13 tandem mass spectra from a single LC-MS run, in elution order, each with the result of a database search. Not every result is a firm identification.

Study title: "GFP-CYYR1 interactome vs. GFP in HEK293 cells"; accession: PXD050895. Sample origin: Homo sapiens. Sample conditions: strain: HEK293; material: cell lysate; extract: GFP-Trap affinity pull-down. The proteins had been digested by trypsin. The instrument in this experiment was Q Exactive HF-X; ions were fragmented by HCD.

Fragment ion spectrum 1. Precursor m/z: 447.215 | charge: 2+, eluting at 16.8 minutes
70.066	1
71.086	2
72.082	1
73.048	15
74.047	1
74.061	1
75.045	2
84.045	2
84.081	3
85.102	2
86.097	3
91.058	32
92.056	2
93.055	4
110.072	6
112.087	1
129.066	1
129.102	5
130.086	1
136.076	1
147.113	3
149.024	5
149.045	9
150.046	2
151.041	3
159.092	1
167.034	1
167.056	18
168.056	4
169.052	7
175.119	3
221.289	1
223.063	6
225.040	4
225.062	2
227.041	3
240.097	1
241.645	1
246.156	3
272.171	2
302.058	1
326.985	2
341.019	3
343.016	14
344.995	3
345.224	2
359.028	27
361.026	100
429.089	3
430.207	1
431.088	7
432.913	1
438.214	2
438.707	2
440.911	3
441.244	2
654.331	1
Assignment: [Gln->pyro-Glu]-QQGDHVAR, probable, 90%
Calculated mass: 892.4151 Da
Matched intensity: 7%
Protein's organism: Homo sapiens
Stretches of unproven order: Q1-Q2, G3-D4
Identified fragments:
* 72.082 = imm(V)
* 84.045 = a1
* 110.072 = imm(H)
* 112.087 = imm(R-NH3)
* 175.119 = y1
* 240.097 = b2
* 241.645 = y4++
* 246.156 = y2
* 345.224 = y3
* 438.214 = prec-H2O++
* 654.331 = y6

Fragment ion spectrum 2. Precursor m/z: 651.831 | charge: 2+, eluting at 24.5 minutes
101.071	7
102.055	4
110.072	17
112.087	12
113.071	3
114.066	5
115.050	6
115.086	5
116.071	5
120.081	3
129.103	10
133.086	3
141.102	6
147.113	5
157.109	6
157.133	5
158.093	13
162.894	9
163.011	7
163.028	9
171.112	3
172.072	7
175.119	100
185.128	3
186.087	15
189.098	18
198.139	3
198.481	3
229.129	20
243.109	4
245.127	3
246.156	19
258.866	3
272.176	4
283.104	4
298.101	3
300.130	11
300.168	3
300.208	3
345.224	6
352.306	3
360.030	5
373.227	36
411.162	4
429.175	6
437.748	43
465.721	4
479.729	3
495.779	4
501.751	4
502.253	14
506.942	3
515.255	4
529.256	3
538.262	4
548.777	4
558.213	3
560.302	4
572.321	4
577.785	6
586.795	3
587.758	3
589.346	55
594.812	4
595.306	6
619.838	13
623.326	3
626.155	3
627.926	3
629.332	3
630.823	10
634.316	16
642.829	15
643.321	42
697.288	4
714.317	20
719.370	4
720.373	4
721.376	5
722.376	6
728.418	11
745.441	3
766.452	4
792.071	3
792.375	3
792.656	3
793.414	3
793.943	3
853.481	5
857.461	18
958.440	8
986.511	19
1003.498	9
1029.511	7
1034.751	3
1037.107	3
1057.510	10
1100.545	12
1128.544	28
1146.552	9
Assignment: GGGQEERPFVAR, secure, 99%
Calculated mass: 1301.6476 Da
Matched intensity: 66%
Protein's organism: Homo sapiens
Stretches of unproven order: P8-F9
Identified fragments:
* 101.071 = imm(Q)
* 102.055 = imm(E)
* 112.087 = imm(R-NH3)
* 115.050 = b2
* 120.081 = imm(F)
* 157.109 = y1-H2O
* 158.093 = y1-NH3
* 171.112 = VA internal
* 172.072 = b3
* 175.119 = y1
* 186.087 = GQ internal
* 229.129 = y2-NH3
* 243.109 = GGQ internal
* 245.127 = PF internal
* 246.156 = y2
* 283.104 = b4-NH3
* 300.130 = b4
* 345.224 = y3
* 373.227 = y6++
* 411.162 = b5-H2O
* 429.175 = b5
* 437.748 = y7++
* 529.256 = b10++
* 558.213 = b6
* 572.321 = y5-NH3
* 589.346 = y5
* 594.812 = y10++
* 623.326 = y11++
* 642.829 = prec-H2O++
* 643.321 = prec-NH3++
* 697.288 = b7-NH3
* 714.317 = b7
* 728.418 = y6-NH3
* 745.441 = y6
* 857.461 = y7-NH3
* 958.440 = b9
* 986.511 = y8-NH3
* 1029.511 = a10
* 1057.510 = b10
* 1100.545 = a11
* 1128.544 = b11

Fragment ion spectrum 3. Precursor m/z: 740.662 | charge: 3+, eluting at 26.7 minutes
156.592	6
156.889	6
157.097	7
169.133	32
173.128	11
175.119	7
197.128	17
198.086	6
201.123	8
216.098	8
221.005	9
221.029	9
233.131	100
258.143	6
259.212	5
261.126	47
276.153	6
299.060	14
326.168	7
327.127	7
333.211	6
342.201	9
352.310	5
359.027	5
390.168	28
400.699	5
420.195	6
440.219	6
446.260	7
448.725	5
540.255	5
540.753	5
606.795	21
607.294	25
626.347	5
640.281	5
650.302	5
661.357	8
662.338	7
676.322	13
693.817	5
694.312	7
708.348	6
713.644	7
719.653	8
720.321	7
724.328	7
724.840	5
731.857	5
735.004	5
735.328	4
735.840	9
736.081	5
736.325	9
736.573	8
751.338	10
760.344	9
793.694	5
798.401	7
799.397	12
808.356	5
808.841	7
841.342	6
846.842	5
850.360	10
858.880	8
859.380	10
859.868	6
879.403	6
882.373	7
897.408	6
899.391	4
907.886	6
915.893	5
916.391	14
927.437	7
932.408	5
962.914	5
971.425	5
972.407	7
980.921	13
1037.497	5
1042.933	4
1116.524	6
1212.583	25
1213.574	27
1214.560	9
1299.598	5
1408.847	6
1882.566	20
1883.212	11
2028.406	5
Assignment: M[Oxidation]LENTDNSSPSTEHSQGLEK, secure, 99%
Calculated mass: 2218.9648 Da
Matched intensity: 43%
Protein's organism: Homo sapiens
Stretches of unproven order: M1-L2, D6-N7, P10-T12, S15-Q16, E19-K20
Identified fragments:
* 197.128 = b2-CH4SO
* 233.131 = a2
* 258.143 = y2-H2O
* 261.126 = b2
* 276.153 = y2
* 326.168 = b3-CH4SO
* 390.168 = b3
* 446.260 = y4
* 606.795 = y11++
* 607.294 = y11++ 13C
* 650.302 = y12++
* 661.357 = y6
* 693.817 = y13++
* 694.312 = y13++ 13C
* 798.401 = y7
* 808.356 = y15++
* 850.360 = y16-NH3++
* 858.880 = y16++
* 859.380 = y16++ 13C
* 915.893 = y17++
* 916.391 = b17++
* 927.437 = y8
* 971.425 = y18-H2O++
* 1212.583 = y11
* 1299.598 = y12

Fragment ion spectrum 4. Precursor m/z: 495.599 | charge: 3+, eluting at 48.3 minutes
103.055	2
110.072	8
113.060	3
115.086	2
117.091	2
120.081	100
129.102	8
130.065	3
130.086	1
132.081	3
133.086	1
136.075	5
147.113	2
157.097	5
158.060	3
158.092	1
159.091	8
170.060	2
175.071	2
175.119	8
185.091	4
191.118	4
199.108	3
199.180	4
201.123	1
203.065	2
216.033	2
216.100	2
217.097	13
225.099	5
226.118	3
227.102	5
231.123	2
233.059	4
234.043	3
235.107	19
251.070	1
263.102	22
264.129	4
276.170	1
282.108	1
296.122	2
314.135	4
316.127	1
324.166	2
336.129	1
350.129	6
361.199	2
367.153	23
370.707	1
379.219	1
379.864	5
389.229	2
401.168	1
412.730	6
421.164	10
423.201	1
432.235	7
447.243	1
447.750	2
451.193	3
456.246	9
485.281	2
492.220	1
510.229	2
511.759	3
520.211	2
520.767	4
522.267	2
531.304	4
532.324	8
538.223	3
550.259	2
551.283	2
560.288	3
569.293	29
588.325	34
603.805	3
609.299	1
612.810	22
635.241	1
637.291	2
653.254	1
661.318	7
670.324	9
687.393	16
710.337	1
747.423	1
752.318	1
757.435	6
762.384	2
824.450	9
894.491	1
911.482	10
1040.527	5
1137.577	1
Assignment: WEFKHPQPFLR, secure, 99%
Calculated mass: 1483.7725 Da
Matched intensity: 26%
Protein's organism: Homo sapiens
Stretches of unproven order: W1-E2, F3-K4, P6-Q7, P8-L10
Identified fragments:
* 110.072 = imm(H)
* 120.081 = imm(F)
* 158.092 = y1-NH3
* 159.091 = imm(W)
* 175.119 = y1
* 316.127 = b2
* 370.707 = y6-NH3++
* 379.219 = y6++
* 447.750 = y7++
* 532.324 = y4
* 710.337 = b5-H2O
* 757.435 = y6
* 894.491 = y7
Likely also present: FDSPESHVGVAWR, charge 3, m/z 496.24; its peaks: b2 263.102, y2 361.199, y3 432.235, y4 531.304, y5 588.325, y6 687.393, y7 824.450, y8 911.482, y9 1040.527, y10 1137.577

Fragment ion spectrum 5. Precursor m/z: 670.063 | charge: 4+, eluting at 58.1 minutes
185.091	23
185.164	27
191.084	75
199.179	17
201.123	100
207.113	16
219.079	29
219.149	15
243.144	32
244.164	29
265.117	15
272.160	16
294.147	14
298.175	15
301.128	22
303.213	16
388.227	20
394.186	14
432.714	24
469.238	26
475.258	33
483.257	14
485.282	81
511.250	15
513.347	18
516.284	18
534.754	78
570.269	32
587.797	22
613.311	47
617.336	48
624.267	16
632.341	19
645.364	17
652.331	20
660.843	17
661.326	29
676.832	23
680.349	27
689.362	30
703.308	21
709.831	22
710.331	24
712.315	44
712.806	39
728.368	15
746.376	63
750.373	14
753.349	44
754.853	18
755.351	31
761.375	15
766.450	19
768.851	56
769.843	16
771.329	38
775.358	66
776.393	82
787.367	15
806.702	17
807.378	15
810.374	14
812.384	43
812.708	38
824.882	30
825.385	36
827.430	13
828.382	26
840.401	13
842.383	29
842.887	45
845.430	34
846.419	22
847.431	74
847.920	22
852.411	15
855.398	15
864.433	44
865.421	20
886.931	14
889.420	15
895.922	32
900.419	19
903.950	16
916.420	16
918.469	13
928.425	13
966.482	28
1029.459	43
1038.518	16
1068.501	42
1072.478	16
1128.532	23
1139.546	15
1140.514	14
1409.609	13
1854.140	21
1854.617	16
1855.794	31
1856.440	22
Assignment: [Acetyl]-AEPRQEFEVMEDHAGTYGLGDRK, secure, 99%
Calculated mass: 2676.2238 Da
Matched intensity: 18%
Protein's organism: Homo sapiens
Stretches of unproven order: P3-E6, E11-D12, H13-A14, G15-Y17, G18-L19, G20-D21, R22-K23
Identified fragments:
* 303.213 = y2
* 475.258 = y4
* 587.797 = y11++
* 645.364 = y6
* 709.831 = y13++
* 710.331 = y13++ 13C
* 753.349 = b6
* 775.358 = y14++
* 812.384 = y21+++
* 824.882 = y15++
* 825.385 = y15++ 13C
* 855.398 = y22+++
* 889.420 = y16++
* 900.419 = b7
* 966.482 = y9
* 1029.459 = b8
* 1128.532 = b9

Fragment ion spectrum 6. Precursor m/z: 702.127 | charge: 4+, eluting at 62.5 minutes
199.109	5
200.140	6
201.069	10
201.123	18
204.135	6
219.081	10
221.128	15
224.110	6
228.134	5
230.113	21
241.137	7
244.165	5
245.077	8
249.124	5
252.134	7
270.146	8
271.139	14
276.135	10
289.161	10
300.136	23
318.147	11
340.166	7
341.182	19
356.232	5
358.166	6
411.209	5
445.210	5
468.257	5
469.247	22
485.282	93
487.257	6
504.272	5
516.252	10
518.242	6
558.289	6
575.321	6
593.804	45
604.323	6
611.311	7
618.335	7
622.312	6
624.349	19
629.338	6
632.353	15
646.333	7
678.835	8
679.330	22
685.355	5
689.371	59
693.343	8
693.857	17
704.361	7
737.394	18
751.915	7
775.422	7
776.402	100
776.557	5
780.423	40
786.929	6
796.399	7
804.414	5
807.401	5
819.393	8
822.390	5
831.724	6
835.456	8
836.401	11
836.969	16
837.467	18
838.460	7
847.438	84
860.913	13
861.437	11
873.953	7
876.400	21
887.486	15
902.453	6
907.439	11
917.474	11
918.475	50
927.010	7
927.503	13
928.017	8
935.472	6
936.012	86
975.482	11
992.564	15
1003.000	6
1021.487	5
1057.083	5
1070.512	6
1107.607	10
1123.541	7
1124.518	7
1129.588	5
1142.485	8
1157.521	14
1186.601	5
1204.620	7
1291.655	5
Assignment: MSVFQTQLPTLGVGALKPREEPNHR, probable, 90%
Calculated mass: 2804.4756 Da
Matched intensity: 23%
Protein's organism: Homo sapiens
Stretches of unproven order: M1-S2, F4-Q7, V13-R25
Identified fragments:
* 201.069 = b2-H2O
* 219.081 = b2
* 228.134 = VGA internal
* 300.136 = b3-H2O
* 318.147 = b3
* 624.349 = y17+++
* 629.338 = y10-H2O++
* 693.857 = y12-NH3++
* 751.915 = y13++
* 780.423 = y14++
* 822.390 = b7
* 836.969 = y15++
* 837.467 = y15++ 13C
* 887.486 = y16++
* 927.010 = y17-H2O++
* 927.503 = y17-NH3++
* 935.472 = b8
* 936.012 = y17++
* 992.564 = y18++

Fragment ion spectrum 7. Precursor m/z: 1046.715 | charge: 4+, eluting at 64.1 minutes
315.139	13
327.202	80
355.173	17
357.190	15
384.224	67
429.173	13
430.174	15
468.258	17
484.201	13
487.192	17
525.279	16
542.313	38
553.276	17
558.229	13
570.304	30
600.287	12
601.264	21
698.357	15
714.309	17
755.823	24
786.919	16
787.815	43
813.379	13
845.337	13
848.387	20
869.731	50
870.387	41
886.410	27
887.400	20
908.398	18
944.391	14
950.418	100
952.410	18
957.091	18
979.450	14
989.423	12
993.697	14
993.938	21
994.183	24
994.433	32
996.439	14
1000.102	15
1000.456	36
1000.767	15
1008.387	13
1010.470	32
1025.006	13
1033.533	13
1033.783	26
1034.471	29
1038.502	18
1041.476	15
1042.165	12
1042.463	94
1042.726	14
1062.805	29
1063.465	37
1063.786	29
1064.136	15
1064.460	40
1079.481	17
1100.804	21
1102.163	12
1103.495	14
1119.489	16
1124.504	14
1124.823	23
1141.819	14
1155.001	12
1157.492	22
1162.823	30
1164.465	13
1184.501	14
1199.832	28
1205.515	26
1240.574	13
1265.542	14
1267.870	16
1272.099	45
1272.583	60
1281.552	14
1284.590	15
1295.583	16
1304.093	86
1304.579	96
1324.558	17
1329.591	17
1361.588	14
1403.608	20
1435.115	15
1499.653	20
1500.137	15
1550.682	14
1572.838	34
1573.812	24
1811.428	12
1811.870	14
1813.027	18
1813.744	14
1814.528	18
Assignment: NVLGWQDANSTEFDPTTSHPVVVDM[Oxidation]PEHNPGQM[Oxidation]GGTMR, favoured, 65%; else NVLGWQDANSTEFDPTTSHPVVVDM[Oxidation]PEHNPGQMGGTM[Oxidation]R, outside chance, 30%
Localization is not certain.
Protein's organism: Homo sapiens
Identified fragments, taking the likeliest candidate:
* 327.202 = b3
* 357.190 = LGW internal
* 384.224 = b4
* 429.173 = QDAN internal
* 430.174 = PGQM[Oxidation] internal
* 487.192 = GWQD internal
* 553.276 = b5-NH3
* 570.304 = b5
* 601.264 = y11++
* 698.357 = b6
* 714.309 = y13++
* 755.823 = y14-CH4SO++
* 787.815 = y14++
* 813.379 = b7
* 845.337 = y15++
* 869.731 = y24+++
* 886.410 = y9-CH4SO
* 944.391 = y17++
* 950.418 = y9
* 957.091 = y26+++
* 993.938 = y18++
* 994.433 = y18++ 13C
* 1000.102 = y27+++
* 1000.456 = y10-CH4SO
* 1010.470 = y19-CH4SO++
* 1033.783 = y28+++
* 1042.463 = y19++
* 1062.805 = y29+++
* 1064.460 = y10
* 1100.804 = y30+++
* 1124.504 = y31+++
* 1162.823 = y32+++
* 1184.501 = y11-NH3
* 1205.515 = y33+++
* 1295.583 = y24-NH3++
* 1304.093 = y24++
* 1329.591 = y25-CH4SO++
* 1361.588 = y25++
* 1435.115 = y26++
* 1499.653 = y27++

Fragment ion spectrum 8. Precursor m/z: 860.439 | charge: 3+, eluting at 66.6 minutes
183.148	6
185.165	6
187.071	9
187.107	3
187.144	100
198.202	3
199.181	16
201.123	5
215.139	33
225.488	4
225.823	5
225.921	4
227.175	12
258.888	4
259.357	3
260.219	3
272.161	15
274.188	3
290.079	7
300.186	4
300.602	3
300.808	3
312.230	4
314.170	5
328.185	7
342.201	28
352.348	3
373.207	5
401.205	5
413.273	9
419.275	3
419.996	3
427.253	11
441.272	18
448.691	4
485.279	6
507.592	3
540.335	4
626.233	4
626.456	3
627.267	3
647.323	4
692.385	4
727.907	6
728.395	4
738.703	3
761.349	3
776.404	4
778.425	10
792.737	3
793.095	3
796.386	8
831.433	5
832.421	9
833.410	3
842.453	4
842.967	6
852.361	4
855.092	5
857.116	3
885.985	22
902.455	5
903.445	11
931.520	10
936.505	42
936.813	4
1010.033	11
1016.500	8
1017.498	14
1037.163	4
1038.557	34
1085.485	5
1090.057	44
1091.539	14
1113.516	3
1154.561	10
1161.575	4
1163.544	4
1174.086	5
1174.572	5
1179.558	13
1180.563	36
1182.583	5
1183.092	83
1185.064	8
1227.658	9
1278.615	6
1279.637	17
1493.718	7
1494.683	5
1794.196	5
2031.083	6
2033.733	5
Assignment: TLGECGFTSQTARPQAPATVGLAFR, secure, 99%
Calculated mass: 2578.2962 Da
Matched intensity: 50%
Protein's organism: Homo sapiens
Stretches of unproven order: T1-L2, R13-A16, P17-R25
Identified fragments:
* 187.071 = GE internal
* 187.144 = a2
* 201.123 = TV internal
* 215.139 = b2
* 272.161 = b3
* 290.079 = GEC internal
* 373.207 = a4
* 401.205 = b4
* 692.385 = y13++
* 727.907 = y14++
* 778.425 = y15++
* 842.453 = y16++
* 885.985 = y17++
* 931.520 = y9
* 936.505 = y18++
* 1010.033 = y19++
* 1038.557 = y20++
* 1090.057 = y21++
* 1154.561 = y22++
* 1174.086 = y23-H2O++
* 1174.572 = y23-NH3++
* 1183.092 = y23++

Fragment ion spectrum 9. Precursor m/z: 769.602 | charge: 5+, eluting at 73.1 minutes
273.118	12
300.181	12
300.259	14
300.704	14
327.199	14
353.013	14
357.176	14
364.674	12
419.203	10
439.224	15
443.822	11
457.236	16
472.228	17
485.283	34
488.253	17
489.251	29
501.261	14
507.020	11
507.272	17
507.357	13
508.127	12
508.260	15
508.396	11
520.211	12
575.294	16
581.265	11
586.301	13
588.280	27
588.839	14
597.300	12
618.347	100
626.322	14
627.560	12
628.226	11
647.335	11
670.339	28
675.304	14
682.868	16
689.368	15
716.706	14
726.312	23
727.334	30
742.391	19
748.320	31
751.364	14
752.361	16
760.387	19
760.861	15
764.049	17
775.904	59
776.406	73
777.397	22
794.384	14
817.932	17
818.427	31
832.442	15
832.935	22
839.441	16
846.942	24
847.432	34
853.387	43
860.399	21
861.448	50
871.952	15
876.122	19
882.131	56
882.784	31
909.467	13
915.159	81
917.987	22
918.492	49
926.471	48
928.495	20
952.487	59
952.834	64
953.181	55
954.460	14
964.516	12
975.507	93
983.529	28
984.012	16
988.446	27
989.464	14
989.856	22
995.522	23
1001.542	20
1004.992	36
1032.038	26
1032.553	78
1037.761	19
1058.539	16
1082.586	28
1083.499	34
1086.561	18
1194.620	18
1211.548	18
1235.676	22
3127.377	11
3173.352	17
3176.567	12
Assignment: LQSQMSGQQLVEQSHVVLSTLWEPHITQRQVEK, probable, 90%
Calculated mass: 3842.9738 Da
Matched intensity: 34%
Protein's organism: Homo sapiens
Stretches of unproven order: L1-Q4, G7-Q8, E12-V16, V17-L18, S19-T20, P24-K33
Identified fragments:
* 273.118 = SGQ internal
* 357.176 = VEQ internal
* 439.224 = b4-H2O
* 457.236 = b4
* 588.280 = b5
* 618.347 = y10++
* 675.304 = b6
* 682.868 = y11++
* 775.904 = y12++
* 776.406 = y12++ 13C
* 832.442 = y13++
* 860.399 = b8
* 882.131 = y22+++
* 915.159 = y23+++
* 917.987 = y15-NH3++
* 926.471 = y15++
* 952.834 = y24+++
* 988.446 = b9
* 995.522 = y25+++
* 1032.553 = y17++
* 1083.499 = b10-H2O
* 1235.676 = y10

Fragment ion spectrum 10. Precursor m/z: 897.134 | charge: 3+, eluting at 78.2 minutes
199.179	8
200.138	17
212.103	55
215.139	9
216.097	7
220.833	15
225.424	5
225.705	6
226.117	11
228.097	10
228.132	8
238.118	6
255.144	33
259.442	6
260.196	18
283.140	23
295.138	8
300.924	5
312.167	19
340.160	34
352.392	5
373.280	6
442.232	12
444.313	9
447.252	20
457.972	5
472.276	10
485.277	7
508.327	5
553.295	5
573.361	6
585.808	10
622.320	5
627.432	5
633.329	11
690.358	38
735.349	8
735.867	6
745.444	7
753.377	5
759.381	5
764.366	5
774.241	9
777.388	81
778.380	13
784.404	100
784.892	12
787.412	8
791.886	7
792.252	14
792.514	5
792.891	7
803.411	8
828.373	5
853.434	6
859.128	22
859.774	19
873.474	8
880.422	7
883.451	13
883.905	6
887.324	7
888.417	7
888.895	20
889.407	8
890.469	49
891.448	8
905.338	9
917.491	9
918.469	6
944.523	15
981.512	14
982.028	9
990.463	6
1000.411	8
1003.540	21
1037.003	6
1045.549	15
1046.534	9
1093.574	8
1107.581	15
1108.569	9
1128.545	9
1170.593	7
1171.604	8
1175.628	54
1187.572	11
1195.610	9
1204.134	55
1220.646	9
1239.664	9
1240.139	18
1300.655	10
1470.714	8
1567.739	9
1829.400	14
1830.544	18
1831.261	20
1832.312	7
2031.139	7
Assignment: GGPAGPYQQSQRLELYAQATEALLK, secure, 99%
Calculated mass: 2688.3871 Da
Matched intensity: 29%
Protein's organism: Homo sapiens
Stretches of unproven order: G1-P3, P6-Y7, S10-E14, L15-Y16, A17-Q18, A19-T20, L24-K25
Identified fragments:
* 212.103 = b3
* 226.117 = GPA internal
* 255.144 = a4
* 260.196 = y2
* 283.140 = b4
* 312.167 = a5
* 340.160 = b5
* 373.280 = y3
* 444.313 = y4
* 573.361 = y5
* 735.349 = b14++
* 745.444 = y7
* 891.448 = prec-NH3+++
* 917.491 = y16++
* 944.523 = y9
* 1045.549 = y18++
* 1175.628 = y20++
* 1195.610 = y21-NH3++
* 1204.134 = y21++
* 1239.664 = y22++

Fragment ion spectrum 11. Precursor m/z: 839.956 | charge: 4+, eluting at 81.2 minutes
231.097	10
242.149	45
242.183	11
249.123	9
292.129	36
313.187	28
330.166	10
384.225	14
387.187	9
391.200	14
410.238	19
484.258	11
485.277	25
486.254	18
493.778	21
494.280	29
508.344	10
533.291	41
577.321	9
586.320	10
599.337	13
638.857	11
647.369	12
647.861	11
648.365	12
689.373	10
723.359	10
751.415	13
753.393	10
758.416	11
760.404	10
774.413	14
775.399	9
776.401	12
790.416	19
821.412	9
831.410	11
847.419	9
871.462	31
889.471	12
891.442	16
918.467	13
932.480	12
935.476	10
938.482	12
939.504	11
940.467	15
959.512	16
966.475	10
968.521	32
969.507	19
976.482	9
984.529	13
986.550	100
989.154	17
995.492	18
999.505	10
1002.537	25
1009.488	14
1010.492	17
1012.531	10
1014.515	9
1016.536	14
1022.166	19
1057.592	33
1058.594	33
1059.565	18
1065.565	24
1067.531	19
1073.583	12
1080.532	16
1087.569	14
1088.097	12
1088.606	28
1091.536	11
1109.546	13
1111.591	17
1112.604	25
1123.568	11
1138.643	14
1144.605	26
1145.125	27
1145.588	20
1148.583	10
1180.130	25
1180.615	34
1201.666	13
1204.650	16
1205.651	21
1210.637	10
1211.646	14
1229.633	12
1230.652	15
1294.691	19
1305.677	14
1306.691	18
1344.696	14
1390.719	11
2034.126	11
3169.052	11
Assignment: LQAAATLTEVANGIESLGVKPDLPPPPSKAPM[Oxidation]K, probable, 90%
Calculated mass: 3355.8061 Da
Matched intensity: 23%
Protein's organism: Homo sapiens
Stretches of unproven order: L1-Q2, A5-L7, T8-V10, G13-I14, E15-K20, P21-L23, P27-A30, P31-K33
Identified fragments:
* 242.149 = b2
* 313.187 = b3
* 384.225 = b4
* 391.200 = y3
* 410.238 = PPSK internal
* 533.291 = y10++
* 751.415 = y14-NH3++
* 774.413 = y7
* 871.462 = y8
* 968.521 = y9
* 1002.537 = y19++
* 1065.565 = y10
* 1087.569 = y21++
* 1144.605 = y22++
* 1180.130 = y23++
* 1344.696 = y26++
* 1390.719 = y13
Likely also present: VETGVLKPGMVVTFAPVNVTTEVK, charge 3, m/z 839.13; its peaks: b3 330.166, b4 387.187, b5 486.254, b6 599.337, y9 986.550, y11 1204.650

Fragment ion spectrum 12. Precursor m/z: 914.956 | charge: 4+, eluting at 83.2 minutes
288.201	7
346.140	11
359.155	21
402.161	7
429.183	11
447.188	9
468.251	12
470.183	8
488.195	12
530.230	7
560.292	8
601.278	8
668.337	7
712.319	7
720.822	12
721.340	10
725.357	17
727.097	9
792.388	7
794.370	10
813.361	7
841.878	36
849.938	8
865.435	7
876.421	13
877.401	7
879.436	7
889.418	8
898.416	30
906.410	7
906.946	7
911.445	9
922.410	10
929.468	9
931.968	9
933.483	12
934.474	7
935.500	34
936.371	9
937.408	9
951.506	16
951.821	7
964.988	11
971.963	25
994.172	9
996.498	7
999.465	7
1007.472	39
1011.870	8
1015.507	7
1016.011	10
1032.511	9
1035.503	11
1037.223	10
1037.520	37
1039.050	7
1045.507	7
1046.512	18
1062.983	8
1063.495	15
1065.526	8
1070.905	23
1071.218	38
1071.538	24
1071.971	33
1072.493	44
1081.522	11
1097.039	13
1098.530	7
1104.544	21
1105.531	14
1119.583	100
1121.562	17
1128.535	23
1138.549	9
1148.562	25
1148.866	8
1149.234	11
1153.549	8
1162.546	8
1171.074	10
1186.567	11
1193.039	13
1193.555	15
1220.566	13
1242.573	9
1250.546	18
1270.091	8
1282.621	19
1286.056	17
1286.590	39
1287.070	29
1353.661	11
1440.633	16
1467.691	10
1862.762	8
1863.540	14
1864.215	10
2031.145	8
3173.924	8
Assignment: VDMTTEEIDALVHREIISHNAYPSPLGYGGFPK, probable, 90%
Calculated mass: 3655.7981 Da
Matched intensity: 23%
Protein's organism: Homo sapiens
Stretches of unproven order: D2-M3, T5-E6, E7-N20, P23-S24, P25-L26, Y28-F31, P32-K33
Identified fragments:
* 346.140 = b3
* 429.183 = b4-H2O
* 447.188 = b4
* 468.251 = y9++
* 530.230 = b5-H2O
* 560.292 = y11++
* 668.337 = y6
* 725.357 = y7
* 792.388 = b21+++
* 794.370 = y15-NH3++
* 935.500 = y9
* 994.172 = y27+++
* 1015.507 = y19-NH3++
* 1016.011 = y19-NH3++ 13C
* 1104.544 = y30+++
* 1119.583 = y11
* 1138.549 = b31+++
* 1186.567 = y32+++
* 1282.621 = y12
* 1353.661 = y13
Likely also present: TAADELEAFLGGGAPGGRHPGGGDYEEL, charge 3, m/z 915.09; its peaks: b4 359.155, b5 488.195, b6 601.278, y14 1440.633

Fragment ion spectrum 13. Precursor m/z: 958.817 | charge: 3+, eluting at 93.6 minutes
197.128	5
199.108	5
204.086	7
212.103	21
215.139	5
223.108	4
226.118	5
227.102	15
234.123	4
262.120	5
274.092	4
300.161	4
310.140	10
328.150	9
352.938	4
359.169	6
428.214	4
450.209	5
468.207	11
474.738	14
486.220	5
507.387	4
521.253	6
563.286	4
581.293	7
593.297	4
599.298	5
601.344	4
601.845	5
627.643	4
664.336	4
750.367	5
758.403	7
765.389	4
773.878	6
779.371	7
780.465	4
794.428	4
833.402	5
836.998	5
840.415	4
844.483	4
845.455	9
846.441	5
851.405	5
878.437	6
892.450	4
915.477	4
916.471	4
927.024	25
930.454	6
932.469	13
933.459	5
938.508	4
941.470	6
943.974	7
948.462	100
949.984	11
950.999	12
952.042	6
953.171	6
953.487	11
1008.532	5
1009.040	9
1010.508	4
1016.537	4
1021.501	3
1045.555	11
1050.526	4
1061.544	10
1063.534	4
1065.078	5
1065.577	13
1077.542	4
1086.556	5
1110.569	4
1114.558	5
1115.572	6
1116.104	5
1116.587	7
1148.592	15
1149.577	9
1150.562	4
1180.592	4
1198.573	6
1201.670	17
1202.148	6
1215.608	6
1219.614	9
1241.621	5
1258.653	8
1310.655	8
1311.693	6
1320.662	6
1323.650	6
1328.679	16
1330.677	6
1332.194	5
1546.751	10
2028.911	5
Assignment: DKYSVFNFLTLPETASLPTTQASSEK, probable, 90%
Calculated mass: 2873.4335 Da
Matched intensity: 39%
Protein's organism: Homo sapiens
Stretches of unproven order: D1-V5, F6-L9, P12-E13, T20-Q21, A22-K26
Identified fragments:
* 226.118 = b2-H2O
* 227.102 = b2-NH3
* 310.140 = PET-H2O internal
* 328.150 = PET internal
* 428.214 = PTTQ internal
* 474.738 = y9++
* 486.220 = PETAS internal
* 521.253 = y5
* 593.297 = b5
* 599.298 = b10-H2O++
* 750.367 = y7
* 773.878 = y15++
* 833.402 = y8-H2O
* 851.405 = y8
* 930.454 = y9-H2O
* 948.462 = y9
* 1061.544 = y10
* 1086.556 = a9
* 1114.558 = b9
* 1148.592 = y11
* 1198.573 = b10-NH3
* 1215.608 = b10
* 1219.614 = y12
* 1310.655 = b11-H2O
* 1320.662 = y13
* 1328.679 = b11
* 1546.751 = y15